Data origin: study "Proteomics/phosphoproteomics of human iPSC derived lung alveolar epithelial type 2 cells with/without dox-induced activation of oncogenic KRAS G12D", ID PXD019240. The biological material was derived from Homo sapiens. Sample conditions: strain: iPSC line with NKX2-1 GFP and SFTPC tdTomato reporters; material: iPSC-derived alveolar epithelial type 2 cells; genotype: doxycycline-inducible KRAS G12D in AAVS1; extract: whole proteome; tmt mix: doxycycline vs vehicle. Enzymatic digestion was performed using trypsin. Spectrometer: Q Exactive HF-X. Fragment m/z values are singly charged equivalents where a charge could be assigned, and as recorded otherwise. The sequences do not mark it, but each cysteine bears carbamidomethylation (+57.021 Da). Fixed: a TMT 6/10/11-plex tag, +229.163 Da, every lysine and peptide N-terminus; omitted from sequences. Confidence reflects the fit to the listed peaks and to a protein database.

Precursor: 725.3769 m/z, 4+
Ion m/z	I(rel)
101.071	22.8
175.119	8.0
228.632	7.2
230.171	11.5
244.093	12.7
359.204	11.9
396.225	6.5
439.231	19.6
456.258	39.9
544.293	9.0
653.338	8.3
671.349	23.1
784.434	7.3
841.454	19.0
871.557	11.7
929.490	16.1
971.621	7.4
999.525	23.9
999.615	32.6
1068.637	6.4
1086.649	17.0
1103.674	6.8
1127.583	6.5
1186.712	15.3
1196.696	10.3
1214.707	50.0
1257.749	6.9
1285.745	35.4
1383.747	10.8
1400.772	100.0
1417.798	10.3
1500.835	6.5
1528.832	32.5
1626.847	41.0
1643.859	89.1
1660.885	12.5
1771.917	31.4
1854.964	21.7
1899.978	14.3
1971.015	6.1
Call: HKFQSQADQDQQASGLQSPPSR
Probability correct: 0.99
Other contenders: none in contention
Mods: only the fixed ones; Elemental formula: C117[13C]8H198N36[15N]2O41; Calculated monoisotopic mass: 2897.4786 Da; Explained intensity: 85%; Cleavages seen: 17 of 21; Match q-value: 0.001; From protein: CTTNBP2 N-terminal-like protein (CTTNBP2NL, Q9P2B4); Species: Homo sapiens
Matched peaks:
mz,ion
101.071,imm Q
175.119,y1
228.632,y4 2+
230.171,tag ion
244.093,int DQ
359.204,y3
439.231,y4-NH3
456.258,y4
653.338,y6-H2O
671.349,y6
784.434,y7
841.454,y8
871.557,b3
971.621,a4
999.525,y10
999.615,b4
1068.637,b5-H2O
1086.649,b5
1127.583,y11
1186.712,a6
1196.696,b6-H2O
1214.707,b6
1257.749,a7
1285.745,b7
1383.747,b8-NH3
1400.772,b8
1500.835,a9
1528.832,b9
1643.859,b10
1771.917,b11
1899.978,b12
1971.015,b13